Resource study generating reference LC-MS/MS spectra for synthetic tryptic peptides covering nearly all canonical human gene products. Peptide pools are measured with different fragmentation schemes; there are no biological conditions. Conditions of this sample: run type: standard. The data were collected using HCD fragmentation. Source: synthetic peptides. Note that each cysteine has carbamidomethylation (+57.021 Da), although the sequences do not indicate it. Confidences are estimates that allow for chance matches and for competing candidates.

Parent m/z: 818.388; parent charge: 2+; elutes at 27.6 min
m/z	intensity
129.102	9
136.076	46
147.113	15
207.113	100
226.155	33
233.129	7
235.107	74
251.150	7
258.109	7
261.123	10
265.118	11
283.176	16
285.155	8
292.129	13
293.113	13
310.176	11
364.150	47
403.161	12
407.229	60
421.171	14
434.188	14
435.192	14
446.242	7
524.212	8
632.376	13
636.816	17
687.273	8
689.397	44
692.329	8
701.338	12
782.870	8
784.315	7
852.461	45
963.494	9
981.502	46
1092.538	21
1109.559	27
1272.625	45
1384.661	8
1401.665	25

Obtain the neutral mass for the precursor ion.
M = (m/z − 1.00728) × 2 = 1634.761 Da.

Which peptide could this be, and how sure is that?
AYEYQEYGPKPYK (confidence 0.99)

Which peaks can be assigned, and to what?
207.113 [a2], 235.107 [b2], 407.229 [y3], 364.150 [b3], 136.076 [Y immonium], 981.502 [y8], 1272.625 [y10], 852.461 [y7], 689.397 [y6], 226.155 [PK internal], 1109.559 [y9], 1401.665 [y11], 1092.538 [y9-NH3], 636.816 [y10^2], 283.176 [GPK internal], 147.113 [y1], 421.171 [EYQ internal], 632.376 [y5], 293.113 [YE internal], 292.129 [YQ internal], 701.338 [y11^2], 403.161 [EYQ-H2O internal], 265.118 [YE-CO internal], 310.176 [y2], 261.123 [PY internal], 129.102 [y1-H2O], 963.494 [y8-H2O], 782.870 [y12^2], 692.329 [y11-H2O^2], 446.242 [YGPK internal], 233.129 [PY-CO internal], 784.315 [b6], 258.109 [QE internal]

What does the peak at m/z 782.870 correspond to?
m/z 782.870 is labelled y12^2, which refers to the last 12 residues (YEYQEYGPKPYK), charge 2+.

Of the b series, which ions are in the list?
b2, b3 and b6.